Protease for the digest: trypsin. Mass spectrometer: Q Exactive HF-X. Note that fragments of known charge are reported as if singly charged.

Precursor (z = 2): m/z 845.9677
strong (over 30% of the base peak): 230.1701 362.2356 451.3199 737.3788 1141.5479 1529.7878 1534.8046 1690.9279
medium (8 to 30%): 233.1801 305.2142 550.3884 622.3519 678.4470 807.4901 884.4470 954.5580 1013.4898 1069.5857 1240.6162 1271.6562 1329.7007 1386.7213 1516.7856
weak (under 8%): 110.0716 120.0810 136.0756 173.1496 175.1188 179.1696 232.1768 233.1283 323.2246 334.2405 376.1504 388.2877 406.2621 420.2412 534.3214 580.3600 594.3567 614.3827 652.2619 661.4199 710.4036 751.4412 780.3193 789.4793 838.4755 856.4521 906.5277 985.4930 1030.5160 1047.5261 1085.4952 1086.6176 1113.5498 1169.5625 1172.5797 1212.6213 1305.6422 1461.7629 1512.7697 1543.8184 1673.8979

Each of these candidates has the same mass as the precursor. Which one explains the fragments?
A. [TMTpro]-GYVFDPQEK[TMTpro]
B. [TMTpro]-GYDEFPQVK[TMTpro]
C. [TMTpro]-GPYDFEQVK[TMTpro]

Answer: C

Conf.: 99%
What each peak is: 120.08 (imm F), 136.08 (imm Y), 305.21 (tag ion), 334.24 (a1), 362.24 (b1), 376.15 (internal PYD), 451.32 (y1), 550.39 (y2), 594.36 (a3), 622.35 (b3), 652.26 (internal PYDFE), 661.42 (y3-NH3), 678.45 (y3), 737.38 (b4), 780.32 (internal PYDFEQ), 789.48 (y4-H2O), 807.49 (y4), 856.45 (a5), 884.45 (b5), 954.56 (y5), 985.49 (a6), 1013.49 (b6), 1069.59 (y6), 1113.55 (a7), 1141.55 (b7), 1212.62 (a8), 1240.62 (b8), 1329.70 (y8), 1690.93 (parent)